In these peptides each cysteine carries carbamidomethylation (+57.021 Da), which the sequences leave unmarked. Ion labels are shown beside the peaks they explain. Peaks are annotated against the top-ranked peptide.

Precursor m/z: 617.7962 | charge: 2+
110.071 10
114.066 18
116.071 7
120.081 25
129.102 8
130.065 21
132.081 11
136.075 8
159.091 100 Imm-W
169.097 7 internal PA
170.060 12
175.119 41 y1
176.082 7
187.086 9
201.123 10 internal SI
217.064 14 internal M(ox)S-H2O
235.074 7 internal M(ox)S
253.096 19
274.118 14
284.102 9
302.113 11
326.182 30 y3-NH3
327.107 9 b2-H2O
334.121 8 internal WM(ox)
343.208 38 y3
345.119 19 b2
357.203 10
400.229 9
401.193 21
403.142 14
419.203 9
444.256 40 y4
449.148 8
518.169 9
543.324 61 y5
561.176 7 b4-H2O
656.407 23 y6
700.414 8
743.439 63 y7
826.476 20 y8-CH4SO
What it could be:
* (carb)-DWM(ox)SIVTPAR: good, 85%
Bonds covered: 7 of 9; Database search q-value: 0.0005; Observed mass: 1233.578 Da; Residues the ladder does not order: D1-W2, P8-A9

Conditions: The origin of the sample is Rattus norvegicus. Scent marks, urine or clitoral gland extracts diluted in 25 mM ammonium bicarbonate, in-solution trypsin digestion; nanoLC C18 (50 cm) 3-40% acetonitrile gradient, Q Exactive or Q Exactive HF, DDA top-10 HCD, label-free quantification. Recorded for this sample: method: nanoLC-MS/MS, data-dependent acquisition, label-free. The proteins underwent trypsin digestion.